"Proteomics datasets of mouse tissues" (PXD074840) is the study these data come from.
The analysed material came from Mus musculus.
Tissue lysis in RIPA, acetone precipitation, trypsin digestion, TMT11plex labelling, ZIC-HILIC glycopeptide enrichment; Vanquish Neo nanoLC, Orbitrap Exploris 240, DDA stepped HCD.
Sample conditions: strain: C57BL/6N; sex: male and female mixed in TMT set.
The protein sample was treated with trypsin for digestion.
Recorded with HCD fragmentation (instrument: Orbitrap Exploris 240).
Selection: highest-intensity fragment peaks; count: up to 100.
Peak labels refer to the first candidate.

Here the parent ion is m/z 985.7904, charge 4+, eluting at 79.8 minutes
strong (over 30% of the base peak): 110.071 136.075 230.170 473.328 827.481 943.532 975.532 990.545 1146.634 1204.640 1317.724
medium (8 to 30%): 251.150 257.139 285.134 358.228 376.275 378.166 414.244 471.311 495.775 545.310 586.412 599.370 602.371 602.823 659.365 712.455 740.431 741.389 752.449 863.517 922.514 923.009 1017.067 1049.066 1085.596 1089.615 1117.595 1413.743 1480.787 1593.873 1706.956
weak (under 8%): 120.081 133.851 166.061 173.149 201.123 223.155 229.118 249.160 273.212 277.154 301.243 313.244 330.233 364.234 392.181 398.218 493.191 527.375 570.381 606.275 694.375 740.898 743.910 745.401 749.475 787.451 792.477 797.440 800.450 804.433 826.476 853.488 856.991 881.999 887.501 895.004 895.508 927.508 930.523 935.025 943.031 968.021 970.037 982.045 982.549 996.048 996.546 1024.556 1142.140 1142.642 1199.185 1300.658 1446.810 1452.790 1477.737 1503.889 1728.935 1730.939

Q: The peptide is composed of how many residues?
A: Its length is 27 residues.

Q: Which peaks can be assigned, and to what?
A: 376.28 is y_1 | 473.33 is y_2 | 586.41 is y_3 | 749.48 is y_4 | 863.52 is y_5 | 1146.63 is y_8 | 1503.89 is y_9 | 752.45 is y_9^2 | 853.49 is y_11^2 | 975.53 is y_13^2 | 1049.07 is y_14^2 | 1117.60 is y_15^2 | 745.40 is y_15^3 | 358.23 is b_1 | 471.31 is b_2 | 599.37 is b_3 | 712.46 is b_4 | 827.48 is b_5 | 990.55 is b_6 | 1089.62 is b_7 | 1204.64 is b_8 | 1317.72 is b_9 | 1480.79 is b_10 | 1593.87 is b_11 | 1706.96 is b_12 | 922.51 is b_13^2 | 996.05 is b_14^2 | 943.53 is y_13-CH4SO^2 | 1017.07 is y_14-CH4SO^2 | 1085.60 is y_15-CH4SO^2 | 330.23 is a_1 | 1452.79 is a_10 | 201.12 is int LD-CO | 223.16 is int IH-CO | 229.12 is int LD | 249.16 is int LY-CO | 251.15 is int IH | 257.14 is int HF-CO | 277.15 is int LY | 285.13 is int HF | 364.23 is int LIH | 378.17 is int DYV | 392.18 is int LDY | 398.22 is int IHF | 493.19 is int DYVD | 804.43 is int PM(ox)AMK(tmt) | 110.07 is Imm-H | 120.08 is Imm-F | 136.08 is Imm-Y | 230.17 is cleaved tag | 923.01 is b_13^2 iso1 | 996.55 is b_14^2 iso1

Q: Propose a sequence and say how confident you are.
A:
1. (tmt)-QLQLDYVDLYLIHFPM(ox)AMK(tmt)PGENYLPK(tmt), 0.85
2. (tmt)-QLQLDYVDLYLIHFPMAM(ox)K(tmt)PGENYLPK(tmt), 0.10
Positional isomers that this scan does not fully resolve.

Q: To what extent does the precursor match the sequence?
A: The calculated value is m/z 985.7895, and the resulting error is +1.0 ppm.

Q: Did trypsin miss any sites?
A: No.

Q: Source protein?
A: Estradiol 17 beta-dehydrogenase 5 (Akr1c6, P70694), residues 105 to 131.

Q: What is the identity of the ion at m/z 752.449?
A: Identity of m/z 752.449: y_9^2 - the last 9 residues (KPGENYLPK), charge 2+.